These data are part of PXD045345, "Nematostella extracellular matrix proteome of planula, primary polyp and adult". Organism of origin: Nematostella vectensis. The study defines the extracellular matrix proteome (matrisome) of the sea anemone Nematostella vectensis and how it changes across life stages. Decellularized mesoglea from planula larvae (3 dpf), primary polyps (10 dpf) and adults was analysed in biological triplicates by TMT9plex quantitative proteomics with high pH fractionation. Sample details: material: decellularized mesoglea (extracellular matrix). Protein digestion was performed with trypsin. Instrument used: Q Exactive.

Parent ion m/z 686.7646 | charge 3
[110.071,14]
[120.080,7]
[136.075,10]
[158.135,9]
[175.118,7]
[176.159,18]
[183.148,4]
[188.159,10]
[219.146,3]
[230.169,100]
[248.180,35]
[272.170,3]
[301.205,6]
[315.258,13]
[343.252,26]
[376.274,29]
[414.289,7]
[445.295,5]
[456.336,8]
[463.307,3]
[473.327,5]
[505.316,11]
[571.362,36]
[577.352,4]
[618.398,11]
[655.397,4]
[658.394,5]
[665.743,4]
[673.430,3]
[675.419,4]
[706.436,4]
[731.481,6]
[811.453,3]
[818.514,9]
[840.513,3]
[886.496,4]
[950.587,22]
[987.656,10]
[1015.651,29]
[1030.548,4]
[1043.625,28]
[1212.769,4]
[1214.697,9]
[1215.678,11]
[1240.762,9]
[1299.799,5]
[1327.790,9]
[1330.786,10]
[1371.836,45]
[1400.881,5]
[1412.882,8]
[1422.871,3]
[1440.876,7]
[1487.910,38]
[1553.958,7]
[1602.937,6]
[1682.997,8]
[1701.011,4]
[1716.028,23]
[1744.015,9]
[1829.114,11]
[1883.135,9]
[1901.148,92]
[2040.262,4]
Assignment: (tmt)-LLDSK(tmt)PQSLLEK(tmt) (secure)
Modifications: a TMT 6/10/11-plex tag on the N-terminus, a TMT 6/10/11-plex tag on K5 and a TMT 6/10/11-plex tag on K12 | Elemental formula: C85[13C]12H167N18[15N]3O26 | Calculated monoisotopic mass: 2057.2705 Da | Precursor error: +0.7 ppm | Intensity explained: 53% | Bonds covered: 10 of 11 | Protein's organism: Nematostella vectensis | Order taken from the database: P6-Q7
Annotation:
230.169,tag ion
1487.910,y(9)
571.362,b(3)
376.274,y(1)
1015.651,b(5)
1043.625,y(7)
343.252,b(1)
1716.028,y(11)
315.258,a(1)
618.398,y(3)
505.316,y(2)
987.656,a(5)
1240.762,b(7)
818.514,y(5)
1327.790,b(8)
456.336,b(2)
1412.882,a(9)
1682.997,b(11)
1440.876,b(9)
1553.958,b(10)
731.481,y(4)
1602.937,y(10)
1400.881,y(8)
658.394,b(4)
1299.799,a(8)
1212.769,a(7)
655.397,b(8)-18^2
1422.871,b(9)-18